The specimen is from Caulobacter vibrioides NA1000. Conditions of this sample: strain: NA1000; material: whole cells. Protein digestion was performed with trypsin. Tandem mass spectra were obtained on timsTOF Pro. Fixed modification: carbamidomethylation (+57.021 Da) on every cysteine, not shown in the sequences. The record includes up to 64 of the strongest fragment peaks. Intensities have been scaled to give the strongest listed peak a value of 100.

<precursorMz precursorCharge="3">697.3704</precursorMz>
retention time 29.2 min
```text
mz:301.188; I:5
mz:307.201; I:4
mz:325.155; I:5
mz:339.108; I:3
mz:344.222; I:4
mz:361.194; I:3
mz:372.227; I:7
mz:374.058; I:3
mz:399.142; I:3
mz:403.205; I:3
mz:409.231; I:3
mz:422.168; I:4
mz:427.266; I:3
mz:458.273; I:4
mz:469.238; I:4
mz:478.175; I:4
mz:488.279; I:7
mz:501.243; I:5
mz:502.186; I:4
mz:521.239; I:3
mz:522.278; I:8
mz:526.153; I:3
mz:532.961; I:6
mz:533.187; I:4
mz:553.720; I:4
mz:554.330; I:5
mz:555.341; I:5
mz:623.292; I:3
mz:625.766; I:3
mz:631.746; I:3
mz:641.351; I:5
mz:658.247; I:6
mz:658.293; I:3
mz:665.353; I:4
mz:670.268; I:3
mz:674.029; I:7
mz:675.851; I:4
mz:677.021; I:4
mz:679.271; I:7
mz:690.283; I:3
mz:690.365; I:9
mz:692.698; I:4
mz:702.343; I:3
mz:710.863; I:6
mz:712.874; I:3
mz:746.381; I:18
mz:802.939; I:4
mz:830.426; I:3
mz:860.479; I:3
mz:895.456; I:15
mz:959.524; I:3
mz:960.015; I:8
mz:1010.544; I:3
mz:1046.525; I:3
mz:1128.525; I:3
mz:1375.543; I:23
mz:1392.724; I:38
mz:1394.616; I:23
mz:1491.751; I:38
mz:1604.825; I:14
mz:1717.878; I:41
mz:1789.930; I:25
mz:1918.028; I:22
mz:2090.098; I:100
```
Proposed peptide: ATKANLATFEAQRAEIEAR 0.90
Precursor mass error: -1.1 ppm
Share of listed intensity explained: 47%
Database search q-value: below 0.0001
From protein: Large ribosomal subunit protein bL9 (rplI, B8GVN4)
Location: 39-57
Explained peaks:
- 301.188: b_3
- 372.227: b_4
- 427.266: internal KANL
- 469.238: b_5-NH3
- 488.279: y_4
- 522.278: y_9++
- 702.343: y_12-NH3++
- 710.863: y_12++
- 746.381: y_13++
- 895.456: y_16++
- 959.524: y_17++
- 1491.751: y_13
- 1604.825: y_14
- 1789.930: y_16
- 1918.028: y_17
- 2090.098: parent